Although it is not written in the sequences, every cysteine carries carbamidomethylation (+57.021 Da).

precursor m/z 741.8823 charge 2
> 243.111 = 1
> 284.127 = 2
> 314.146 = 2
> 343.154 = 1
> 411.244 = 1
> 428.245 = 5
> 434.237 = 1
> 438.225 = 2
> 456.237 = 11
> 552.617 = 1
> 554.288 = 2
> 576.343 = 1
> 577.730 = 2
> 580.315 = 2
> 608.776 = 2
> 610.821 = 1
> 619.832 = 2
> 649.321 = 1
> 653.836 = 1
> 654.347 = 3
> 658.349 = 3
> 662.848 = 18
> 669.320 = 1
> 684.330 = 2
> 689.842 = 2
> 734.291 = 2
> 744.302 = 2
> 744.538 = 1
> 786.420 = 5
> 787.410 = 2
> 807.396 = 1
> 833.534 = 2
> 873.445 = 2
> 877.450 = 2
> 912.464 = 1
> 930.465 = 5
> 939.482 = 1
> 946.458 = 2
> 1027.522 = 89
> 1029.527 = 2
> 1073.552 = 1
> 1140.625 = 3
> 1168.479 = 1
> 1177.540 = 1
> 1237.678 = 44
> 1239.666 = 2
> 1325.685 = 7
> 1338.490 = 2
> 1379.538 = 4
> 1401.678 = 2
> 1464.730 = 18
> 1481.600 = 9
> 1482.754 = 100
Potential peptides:
  SASPLPGSQNQQLR: 99%
Modifications: none
Chemical formula: C61H103N21O22
Theoretical neutral mass: 1481.7587 Da
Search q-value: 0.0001
Protein: NAD-specific glutamate dehydrogenase (PDIGIT_LOCUS8272, A0A9W4XKQ0)
Location: 191-204
Fragment ions: 658.349 [y5]; 786.420 [y6]; 873.445 [y7]; 930.465 [y8]; 1027.522 [y9]; 1140.625 [y10]; 1237.678 [y11]; 662.848 [y12²⁺]; 343.154 [b4]; 456.237 [b5]; 912.464 [y8-H2O]; 610.821 [y11-NH3²⁺]; 653.836 [y12-H2O²⁺]; 654.347 [y12-NH3²⁺]; 689.842 [y13-NH3²⁺]; 438.225 [b5-H2O]; 807.396 [b9-H2O]; 1177.540 [b12-H2O]; 428.245 [a5]; 1482.754 [prec]

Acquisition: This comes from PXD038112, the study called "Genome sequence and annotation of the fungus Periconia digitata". The sample derives from Periconia digitata. Recorded for this sample: strain: Y3 (CNCM I-4278); material: mycelium. The digestion used trypsin. Source instrument: timsTOF Pro.